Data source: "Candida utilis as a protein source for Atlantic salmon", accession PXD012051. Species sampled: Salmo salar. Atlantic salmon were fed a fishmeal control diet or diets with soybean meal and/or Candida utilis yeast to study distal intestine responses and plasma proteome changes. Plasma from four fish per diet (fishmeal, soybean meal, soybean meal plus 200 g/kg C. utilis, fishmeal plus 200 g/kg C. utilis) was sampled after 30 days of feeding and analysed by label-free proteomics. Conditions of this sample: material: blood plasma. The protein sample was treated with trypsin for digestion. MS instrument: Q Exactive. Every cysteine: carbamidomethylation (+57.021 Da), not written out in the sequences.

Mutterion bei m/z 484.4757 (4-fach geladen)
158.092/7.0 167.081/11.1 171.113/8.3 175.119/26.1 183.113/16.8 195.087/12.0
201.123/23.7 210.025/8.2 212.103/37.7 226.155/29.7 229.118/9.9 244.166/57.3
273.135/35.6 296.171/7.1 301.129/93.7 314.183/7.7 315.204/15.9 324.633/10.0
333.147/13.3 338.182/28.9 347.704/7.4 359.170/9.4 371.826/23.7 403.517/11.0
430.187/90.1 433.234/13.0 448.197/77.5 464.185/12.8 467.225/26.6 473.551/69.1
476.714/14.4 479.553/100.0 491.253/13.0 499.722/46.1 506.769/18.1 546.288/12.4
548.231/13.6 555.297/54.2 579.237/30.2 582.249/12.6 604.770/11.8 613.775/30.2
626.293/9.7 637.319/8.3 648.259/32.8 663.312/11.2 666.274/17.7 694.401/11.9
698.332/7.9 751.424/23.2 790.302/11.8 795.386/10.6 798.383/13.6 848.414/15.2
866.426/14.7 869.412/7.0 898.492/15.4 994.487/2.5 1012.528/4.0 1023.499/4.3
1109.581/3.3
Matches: {"HYFMSCPNFGHGGKAPK": 0.99}
Modifications: only the fixed ones
Chemical formula: C87H123N25O22S2
Calculated mass: 1933.8716 Da
Precursor mass error: +1.1 ppm
Share of listed intensity explained: 52%
Bonds covered: 11 of 16
Taxon: Salmo salar
Order not fixed by the main ion series: H1-Y2, H11-K14, P16-K17
Ion assignments: int(GH) at 195.09, int(PN) at 212.10, y2-H2O at 226.16, y2 at 244.17, a2 at 273.14, b2 at 301.13, int(GGKA) at 314.18, y3 at 315.20, b5-H2O 2+ at 324.63, y10 3+ at 338.18, y7 2+ at 347.70, int(PNF) at 359.17, b3-H2O at 430.19, b3 at 448.20, y10 2+ at 506.77, y11 2+ at 555.30, b4 at 579.24, b5-H2O at 648.26, b5 at 666.27, y7 at 694.40, y8 at 751.42, y9 at 898.49, y10 at 1012.53, y11 at 1109.58